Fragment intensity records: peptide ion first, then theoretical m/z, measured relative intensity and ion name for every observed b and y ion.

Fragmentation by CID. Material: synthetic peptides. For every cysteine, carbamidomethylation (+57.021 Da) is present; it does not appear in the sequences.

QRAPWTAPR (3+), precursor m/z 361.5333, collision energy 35
[172.108, 3] "y3++"
[175.119, 3] "y1"
[222.632, 19] "y4++"
[227.132, 3] "b4++"
[272.172, 48] "y2"
[285.167, 5] "b2"
[320.172, 74] "b5++"
[343.209, 67] "y3"
[356.204, 7] "b3"
[364.198, 3] "y6++"
[370.696, 47] "b6++"
[399.716, 7] "y7++"
[406.214, 17] "b7++"
[444.257, 100] "y4"
[453.257, 2] "b4"
[477.767, 2] "y8++"
[630.336, 3] "y5"
[639.336, 12] "b5"

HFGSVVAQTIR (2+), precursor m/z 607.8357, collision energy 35
[285.135, 51] "b2"
[342.156, 2] "b3"
[389.251, 2] "y3"
[429.188, 3] "b4"
[464.238, 1] "b9++"
[517.309, 5] "y4"
[528.257, 6] "b5"
[539.306, 2] "y10++"
[588.346, 15] "y5"
[627.325, 6] "b6"
[687.415, 21] "y6"
[698.362, 3] "b7"
[786.483, 9] "y7"
[826.421, 3] "b8"
[873.515, 12] "y8"
[927.468, 1] "b9"
[930.537, 100] "y9"
[1040.552, 3] "b10"
[1077.605, 27] "y10"

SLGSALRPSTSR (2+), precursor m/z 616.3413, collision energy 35
[175.119, 3] "y1"
[201.123, 6] "b2"
[258.145, 4] "b3"
[262.151, 2] "y2"
[343.203, 3] "b7++"
[345.177, 5] "b4"
[352.196, 3] "y6++"
[363.199, 6] "y3"
[408.738, 3] "y7++"
[416.214, 3] "b5"
[444.257, 4] "y8++"
[450.231, 4] "y4"
[485.769, 4] "b10++"
[487.773, 5] "y9++"
[516.283, 13] "y10++"
[529.298, 10] "b6"
[547.283, 100] "y5"
[572.825, 5] "y11++"
[685.399, 40] "b7"
[703.385, 2] "y6"
[782.452, 2] "b8"
[816.469, 2] "y7"
[869.484, 3] "b9"
[887.506, 3] "y8"
[970.532, 7] "b10"
[1031.559, 2] "y10"
[1057.564, 21] "b11"

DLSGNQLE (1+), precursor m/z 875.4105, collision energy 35
[389.203, 3] "y3"
[487.215, 4] "b5"
[503.246, 2] "y4"
[560.267, 6] "y5"
[615.273, 39] "b6"
[647.299, 35] "y6"
[728.357, 100] "b7"
[760.384, 4] "y7"

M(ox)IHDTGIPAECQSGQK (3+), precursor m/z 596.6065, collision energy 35
[332.193, 2] "y3"
[354.161, 1] "y6++"
[392.687, 4] "b7++"
[418.682, 1] "y7++"
[419.225, 4] "y4"
[441.213, 4] "b8++"
[476.731, 5] "b9++"
[502.727, 100] "y9++"
[541.253, 4] "b10++"
[547.283, 3] "y5"
[587.780, 4] "y11++"
[621.268, 1] "b11++"
[671.282, 3] "b6"
[685.297, 5] "b12++"
[707.314, 6] "y6"
[728.813, 5] "b13++"
[757.324, 2] "b14++"
[784.366, 50] "b7"
[821.353, 10] "b15++"
[836.357, 5] "y7"
[907.394, 2] "y8"
[952.456, 2] "b9"
[1004.447, 5] "y9"

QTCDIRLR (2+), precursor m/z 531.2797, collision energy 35
[175.119, 17] "y1"
[279.198, 67] "y4++"
[416.727, 17] "y6++"
[505.171, 100] "b4"
[557.388, 100] "y4"
[887.440, 17] "b7"

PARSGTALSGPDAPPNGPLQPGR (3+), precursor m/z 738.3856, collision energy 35
[325.198, 2] "b3"
[329.193, 37] "y3"
[412.230, 2] "b4"
[421.230, 1] "b9++"
[457.252, 6] "y4"
[468.257, 5] "y9++"
[498.267, 1] "b11++"
[516.783, 100] "y10++"
[552.301, 14] "y11++"
[555.781, 25] "b12++"
[570.299, 2] "b6"
[591.299, 48] "b13++"
[609.815, 1] "y12++"
[639.826, 11] "b14++"
[641.337, 8] "b7"
[658.341, 16] "y13++"
[667.389, 8] "y6"
[686.852, 11] "y14++"
[688.352, 4] "b15++"
[724.410, 12] "y7"
[730.368, 7] "y15++"
[754.421, 12] "b8"
[773.884, 5] "b17++"
[786.910, 1] "y16++"
[838.453, 2] "y8"
[841.453, 8] "b9"
[878.952, 8] "b19++"
[898.474, 10] "b10"
[935.506, 42] "y9"
[942.982, 77] "b20++"
[991.508, 2] "b21++"
[1020.019, 1] "b22++"
[1023.030, 1] "y21++"
[1032.558, 69] "y10"
[1103.596, 6] "y11"
[1110.554, 9] "b12"
[1181.591, 53] "b13"
[1218.623, 1] "y12"
[1315.675, 2] "y13"

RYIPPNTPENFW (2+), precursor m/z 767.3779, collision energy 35
[320.172, 8] "b2"
[352.166, 3] "y2"
[433.256, 82] "b3"
[530.309, 4] "b4"
[591.799, 2] "b10++"
[665.333, 85] "b11++"
[692.304, 22] "y5"
[741.404, 9] "b6"
[793.352, 6] "y6"
[842.452, 23] "b7"
[1004.447, 3] "y8"
[1068.547, 3] "b9"
[1101.500, 100] "y9"
[1182.590, 6] "b10"
[1214.584, 2] "y10"
[1329.659, 3] "b11"